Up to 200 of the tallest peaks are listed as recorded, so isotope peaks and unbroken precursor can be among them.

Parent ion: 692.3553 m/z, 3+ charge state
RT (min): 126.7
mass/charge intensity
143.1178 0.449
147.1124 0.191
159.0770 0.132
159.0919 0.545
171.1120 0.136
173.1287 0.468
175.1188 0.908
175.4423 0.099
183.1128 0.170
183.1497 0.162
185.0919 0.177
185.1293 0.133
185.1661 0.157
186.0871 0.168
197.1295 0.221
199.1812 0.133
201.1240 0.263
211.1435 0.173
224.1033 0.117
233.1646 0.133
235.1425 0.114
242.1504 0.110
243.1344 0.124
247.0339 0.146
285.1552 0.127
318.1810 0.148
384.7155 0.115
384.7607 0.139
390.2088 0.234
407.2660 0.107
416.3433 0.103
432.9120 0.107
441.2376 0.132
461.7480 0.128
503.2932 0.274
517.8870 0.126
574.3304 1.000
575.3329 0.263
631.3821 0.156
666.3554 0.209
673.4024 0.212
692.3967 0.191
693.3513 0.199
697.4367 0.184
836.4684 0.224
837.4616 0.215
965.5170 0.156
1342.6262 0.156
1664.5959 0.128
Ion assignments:
y1 175.1188
y3 390.2088
y4 503.2932
y5 574.3304
y6 673.4024
y7 836.4684
b2 171.1120
b3 318.1810
a2 143.1178
y5 iso1 575.3329
Top hit: GLFVC[+57.0215]C[+57.0215]LFLEYVALSQR
Assignment confidence: almost certain, 99%
PTMs: carbamidomethylation on C5 and carbamidomethylation on C6
Molecular formula: C95H147N23O25S2
Mass error: +2.9 ppm
Explained intensity: 37%
Cleavages seen: 8 of 16
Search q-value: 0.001
From protein: Nucleolar protein 14 (NOP14, P78316)
Protein positions: 591-607

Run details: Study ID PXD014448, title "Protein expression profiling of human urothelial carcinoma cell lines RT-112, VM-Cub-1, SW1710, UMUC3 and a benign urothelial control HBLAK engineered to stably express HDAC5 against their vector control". Derived from Homo sapiens. Proteolytic enzyme: trypsin. Recorded with HCD fragmentation (instrument: Q Exactive).